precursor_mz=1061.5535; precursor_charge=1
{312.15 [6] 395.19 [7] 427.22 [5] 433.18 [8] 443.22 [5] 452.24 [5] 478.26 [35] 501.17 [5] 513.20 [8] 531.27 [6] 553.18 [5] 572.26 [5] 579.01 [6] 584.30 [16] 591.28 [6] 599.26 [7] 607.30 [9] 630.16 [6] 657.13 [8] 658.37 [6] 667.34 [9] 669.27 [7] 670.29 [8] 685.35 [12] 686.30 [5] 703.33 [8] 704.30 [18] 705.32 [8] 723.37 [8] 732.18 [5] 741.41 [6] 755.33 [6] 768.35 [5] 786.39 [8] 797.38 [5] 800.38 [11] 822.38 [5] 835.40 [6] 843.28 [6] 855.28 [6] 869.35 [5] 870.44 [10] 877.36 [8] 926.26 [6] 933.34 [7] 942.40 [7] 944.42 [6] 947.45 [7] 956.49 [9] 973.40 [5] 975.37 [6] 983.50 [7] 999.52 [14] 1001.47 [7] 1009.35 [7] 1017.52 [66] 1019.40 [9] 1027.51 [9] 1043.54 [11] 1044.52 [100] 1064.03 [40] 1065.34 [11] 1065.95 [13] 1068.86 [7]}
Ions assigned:
parent-NH3+ 1044.52
y4+ 478.26
b5+ 584.30
b6+ 685.35
parent-H2O+ 1043.54
y5+ 607.30
b6-H2O+ 667.34
y6-H2O+ 703.33
b7+ 786.39
Putative peptide: NIINETTTR, 0.99
Formula: C43H76N14O17
Calculated monoisotopic mass: 1060.5513 Da
Bonds covered: 4 of 8
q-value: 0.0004
Source protein: Structural maintenance of chromosomes protein 4 (SMC4, Q9NTJ3)
Position in protein: 437-445
Measured neutral mass: 1060.546 Da
Residues the ladder does not order: N1-N4, T8-R9

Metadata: This sample is of Homo sapiens origin. The sample: material: pleural effusion cells; clinical group: epithelioid malignant pleural mesothelioma; extract: HLA class I peptides (W6/32 immunoprecipitation). Digestion protocol: none (no protease). The measurements were made on Bruker Daltonics timsTOF series.